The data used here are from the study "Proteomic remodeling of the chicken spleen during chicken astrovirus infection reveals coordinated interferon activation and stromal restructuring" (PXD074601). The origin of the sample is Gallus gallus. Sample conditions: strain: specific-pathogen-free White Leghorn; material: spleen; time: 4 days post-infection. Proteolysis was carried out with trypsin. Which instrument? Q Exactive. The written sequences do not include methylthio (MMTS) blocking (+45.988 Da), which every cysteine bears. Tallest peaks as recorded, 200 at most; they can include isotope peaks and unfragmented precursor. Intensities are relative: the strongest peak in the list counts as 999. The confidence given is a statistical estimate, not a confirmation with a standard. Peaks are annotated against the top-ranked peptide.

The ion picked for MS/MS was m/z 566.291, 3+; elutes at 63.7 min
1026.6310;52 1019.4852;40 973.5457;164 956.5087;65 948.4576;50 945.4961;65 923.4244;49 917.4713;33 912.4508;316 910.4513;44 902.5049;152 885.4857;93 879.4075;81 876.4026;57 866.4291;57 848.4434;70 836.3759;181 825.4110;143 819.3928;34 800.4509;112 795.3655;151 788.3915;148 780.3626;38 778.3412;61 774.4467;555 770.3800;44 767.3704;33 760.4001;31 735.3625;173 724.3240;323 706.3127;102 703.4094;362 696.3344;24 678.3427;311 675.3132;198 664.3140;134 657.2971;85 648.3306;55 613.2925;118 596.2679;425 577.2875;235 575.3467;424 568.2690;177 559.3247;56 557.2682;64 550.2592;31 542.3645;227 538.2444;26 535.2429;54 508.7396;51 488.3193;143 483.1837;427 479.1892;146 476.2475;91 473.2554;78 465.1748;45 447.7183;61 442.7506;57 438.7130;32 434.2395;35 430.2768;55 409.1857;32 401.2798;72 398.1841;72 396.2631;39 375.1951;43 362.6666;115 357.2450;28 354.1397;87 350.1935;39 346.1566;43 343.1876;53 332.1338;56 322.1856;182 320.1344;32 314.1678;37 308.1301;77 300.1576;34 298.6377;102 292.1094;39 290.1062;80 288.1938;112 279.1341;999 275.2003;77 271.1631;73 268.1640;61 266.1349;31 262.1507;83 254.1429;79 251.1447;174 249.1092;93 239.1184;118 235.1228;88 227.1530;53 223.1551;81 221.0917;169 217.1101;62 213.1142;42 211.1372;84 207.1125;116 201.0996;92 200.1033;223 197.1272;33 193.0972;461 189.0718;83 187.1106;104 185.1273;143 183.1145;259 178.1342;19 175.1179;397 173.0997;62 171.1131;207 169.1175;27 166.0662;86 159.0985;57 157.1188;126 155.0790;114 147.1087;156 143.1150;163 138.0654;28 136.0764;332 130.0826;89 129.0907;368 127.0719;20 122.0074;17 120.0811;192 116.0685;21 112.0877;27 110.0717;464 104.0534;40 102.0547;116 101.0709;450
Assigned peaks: 101.0709 [imm Q] | 102.0547 [imm E] | 110.0717 [imm H] | 112.0877 [imm R-NH3] | 175.1179 [y1] | 239.1184 [b2] | 298.6377 [b5^2] | 354.1397 [b3] | 362.6666 [b6^2] | 398.1841 [b7^2] | 401.2798 [y3] | 442.7506 [y8-H2O^2] | 465.1748 [b4-H2O] | 483.1837 [b4] | 488.3193 [y4] | 568.2690 [a5] | 575.3467 [y5] | 596.2679 [b5] | 696.3344 [b13-H2O^2] | 703.4094 [y6] | 706.3127 [b6-H2O] | 724.3240 [b6] | 767.3704 [a7] | 774.4467 [y7] | 778.3412 [b7-NH3] | 795.3655 [b7] | 885.4857 [y8-NH3] | 902.5049 [y8] | 923.4244 [b8] | 956.5087 [y9-NH3] | 973.5457 [y9]
First choice: HTDELQAQAQSSLLR (0.99)
PTMs: none | Elemental formula: C70H117N23O26 | Calculated mass: 1695.8540 Da | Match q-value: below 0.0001 | Observed mass: 1695.851 Da | Residues the ladder does not order: H1-T2